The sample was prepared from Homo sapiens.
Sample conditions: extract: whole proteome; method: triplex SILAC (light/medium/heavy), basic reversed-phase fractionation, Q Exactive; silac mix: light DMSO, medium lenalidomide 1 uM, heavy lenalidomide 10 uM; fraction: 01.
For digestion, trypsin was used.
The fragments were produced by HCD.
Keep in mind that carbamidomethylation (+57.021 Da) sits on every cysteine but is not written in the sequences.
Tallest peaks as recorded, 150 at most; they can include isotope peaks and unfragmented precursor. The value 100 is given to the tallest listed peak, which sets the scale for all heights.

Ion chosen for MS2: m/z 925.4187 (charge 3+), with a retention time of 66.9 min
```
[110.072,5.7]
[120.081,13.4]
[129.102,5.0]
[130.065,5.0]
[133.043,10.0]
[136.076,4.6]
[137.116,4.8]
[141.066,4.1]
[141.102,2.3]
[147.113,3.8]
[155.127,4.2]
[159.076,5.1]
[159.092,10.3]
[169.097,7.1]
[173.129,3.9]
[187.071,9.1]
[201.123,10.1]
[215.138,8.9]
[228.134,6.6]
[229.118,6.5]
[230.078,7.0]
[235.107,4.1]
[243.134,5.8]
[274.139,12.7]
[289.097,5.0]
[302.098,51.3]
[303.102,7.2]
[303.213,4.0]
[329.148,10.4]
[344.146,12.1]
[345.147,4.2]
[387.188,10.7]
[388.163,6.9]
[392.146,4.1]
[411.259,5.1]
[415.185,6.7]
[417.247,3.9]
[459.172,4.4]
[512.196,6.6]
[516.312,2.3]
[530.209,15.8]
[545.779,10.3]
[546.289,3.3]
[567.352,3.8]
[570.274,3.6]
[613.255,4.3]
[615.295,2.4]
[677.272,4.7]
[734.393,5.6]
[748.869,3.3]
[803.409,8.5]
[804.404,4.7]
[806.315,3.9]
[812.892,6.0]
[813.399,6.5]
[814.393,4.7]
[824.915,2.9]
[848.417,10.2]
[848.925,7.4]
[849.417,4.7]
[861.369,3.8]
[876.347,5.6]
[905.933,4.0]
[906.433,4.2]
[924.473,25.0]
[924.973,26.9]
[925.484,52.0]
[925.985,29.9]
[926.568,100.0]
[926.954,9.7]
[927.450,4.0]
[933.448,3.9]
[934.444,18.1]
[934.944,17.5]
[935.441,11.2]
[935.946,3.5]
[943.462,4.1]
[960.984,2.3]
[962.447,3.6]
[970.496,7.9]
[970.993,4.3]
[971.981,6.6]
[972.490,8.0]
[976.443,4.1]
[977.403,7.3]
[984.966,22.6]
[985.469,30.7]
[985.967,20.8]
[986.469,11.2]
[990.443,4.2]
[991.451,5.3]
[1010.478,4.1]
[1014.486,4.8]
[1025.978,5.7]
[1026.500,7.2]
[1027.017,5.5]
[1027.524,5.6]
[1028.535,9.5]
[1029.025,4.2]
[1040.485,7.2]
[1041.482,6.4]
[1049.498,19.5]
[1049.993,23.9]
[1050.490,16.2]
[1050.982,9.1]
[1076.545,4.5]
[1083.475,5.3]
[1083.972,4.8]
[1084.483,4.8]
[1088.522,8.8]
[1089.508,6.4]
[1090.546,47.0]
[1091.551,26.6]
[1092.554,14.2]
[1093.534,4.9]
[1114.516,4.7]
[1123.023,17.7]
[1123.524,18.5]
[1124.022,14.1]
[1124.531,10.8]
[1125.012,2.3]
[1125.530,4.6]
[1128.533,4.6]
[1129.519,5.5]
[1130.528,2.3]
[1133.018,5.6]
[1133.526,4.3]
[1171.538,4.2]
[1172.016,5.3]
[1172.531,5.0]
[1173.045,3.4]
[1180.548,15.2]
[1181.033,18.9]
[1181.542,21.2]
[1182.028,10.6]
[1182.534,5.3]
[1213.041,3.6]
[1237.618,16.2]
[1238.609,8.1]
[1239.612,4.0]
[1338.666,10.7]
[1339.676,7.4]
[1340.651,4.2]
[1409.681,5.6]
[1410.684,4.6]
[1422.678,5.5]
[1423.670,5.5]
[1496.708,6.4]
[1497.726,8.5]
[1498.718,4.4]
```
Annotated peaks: 120.081 immonium F; 129.102 y1-H2O; 133.043 immonium C(cam); 147.113 y1; 159.076 a2; 187.071 b2; 201.123 DL-CO internal; 229.118 DL internal; 289.097 QC internal; 302.098 b3; 303.102 b3 isotope; 303.213 y2; 344.146 DDL internal; 345.147 DDL internal isotope; 387.188 a4; 392.146 DFE internal; 415.185 b4; 459.172 DDLD internal; 512.196 b5-H2O; 530.209 b5; 545.779 y9(2+); 677.272 b6; 734.393 y6; 748.869 y13(2+); 806.315 b7; 812.892 y15(2+); 813.399 y15(2+) isotope; 848.417 y16(2+); 848.925 y16(2+) isotope; 905.933 y17(2+); 906.433 y17(2+) isotope; 934.444 y18(2+); 934.944 y18(2+) isotope; 935.441 y18(2+) 2nd isotope; 935.946 y18(2+) 3rd isotope; 976.443 y19-NH3(2+); 984.966 y19(2+); 985.469 y19(2+) isotope; 985.967 y19(2+) 2nd isotope; 986.469 y19(2+) 3rd isotope; 1040.485 y20-H2O(2+); 1049.498 y20(2+); 1049.993 y20(2+) isotope; 1050.490 y20(2+) 2nd isotope; 1090.546 y9; 1091.551 y9 isotope; 1092.554 y9 2nd isotope; 1114.516 y21-NH3(2+); 1123.023 y21(2+); 1123.524 y21(2+) isotope; 1124.022 y21(2+) 2nd isotope; 1124.531 y21(2+) 3rd isotope; 1171.538 y22-H2O(2+); 1172.016 y22-NH3(2+); 1237.618 y10; 1338.666 y11; 1339.676 y11 isotope
First choice: ADDLDFETGDAGASATFPMQCSALRK
Conf.: 99%
Mods: only the fixed ones; Precursor neutral mass: 2773.234 Da